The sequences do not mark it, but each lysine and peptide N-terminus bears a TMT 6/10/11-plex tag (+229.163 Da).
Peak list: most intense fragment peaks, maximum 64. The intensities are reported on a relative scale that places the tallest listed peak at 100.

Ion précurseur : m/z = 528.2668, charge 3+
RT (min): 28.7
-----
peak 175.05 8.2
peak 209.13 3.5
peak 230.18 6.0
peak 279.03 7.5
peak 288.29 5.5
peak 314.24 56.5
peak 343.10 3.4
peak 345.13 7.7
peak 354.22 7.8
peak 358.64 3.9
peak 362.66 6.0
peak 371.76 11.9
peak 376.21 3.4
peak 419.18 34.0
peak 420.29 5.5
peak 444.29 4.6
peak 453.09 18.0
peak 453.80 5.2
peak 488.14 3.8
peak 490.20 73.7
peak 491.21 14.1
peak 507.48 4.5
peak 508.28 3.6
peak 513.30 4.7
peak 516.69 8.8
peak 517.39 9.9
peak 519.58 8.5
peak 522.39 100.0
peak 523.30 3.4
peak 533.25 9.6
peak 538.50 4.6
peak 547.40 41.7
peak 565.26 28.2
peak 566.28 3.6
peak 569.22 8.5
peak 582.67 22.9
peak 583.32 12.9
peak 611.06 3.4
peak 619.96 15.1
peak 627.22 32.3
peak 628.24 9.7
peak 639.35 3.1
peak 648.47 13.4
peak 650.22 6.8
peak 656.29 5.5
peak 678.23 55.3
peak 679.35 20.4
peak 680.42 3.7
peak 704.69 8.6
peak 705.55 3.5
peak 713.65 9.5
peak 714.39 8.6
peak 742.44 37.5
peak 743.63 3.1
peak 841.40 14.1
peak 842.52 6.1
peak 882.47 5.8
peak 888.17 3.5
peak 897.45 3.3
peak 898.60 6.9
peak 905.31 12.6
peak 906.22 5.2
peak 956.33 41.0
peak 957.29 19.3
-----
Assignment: DYGLYDHAMLR
Estimated confidence: 0.99
Elemental formula: C68[13C]4H108N17[15N]O20S | Calculated monoisotopic mass: 1581.7813 Da | Precursor error: -1.7 ppm | Backbone bonds with an ion: 9 of 10 | From protein: tRNA N(3)-cytidine methyltransferase METTL6 (METTL6, Q8TCB7) | Species: Homo sapiens | Observed mass: 1581.779 Da | Order not shown by the fragments: Y2-G3
Assignments: p-H2O(3+) at 522.39, y4 at 490.20, y5(2+) at 314.24, b4 at 678.23, b7(2+) at 547.40, b6 at 956.33, y6 at 742.44, y3 at 419.18, y5 at 627.22, b3 at 565.26, b8(2+) at 582.67, b4 13C at 679.35, b6 13C at 957.29, y7(2+) at 453.09, y10(2+) at 619.96, b5 at 841.40, y4 13C at 491.21, b9(2+) at 648.47, y7 at 905.31, y6(2+) at 371.76, y5 13C at 628.24, b10(2+) at 704.69, y1 at 175.05, b1 at 345.13, b5 13C at 842.52, y3 13C at 420.29, y7 13C at 906.22, b3 13C at 566.28, y6 13C at 743.63

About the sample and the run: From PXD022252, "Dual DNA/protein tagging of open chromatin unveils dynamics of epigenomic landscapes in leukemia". Taxonomy: Homo sapiens. Enzyme: trypsin. Acquisition details: instrument LTQ Orbitrap, fragmentation CID. Fragments were measured at unit resolution, so match them within 0.5 m/z.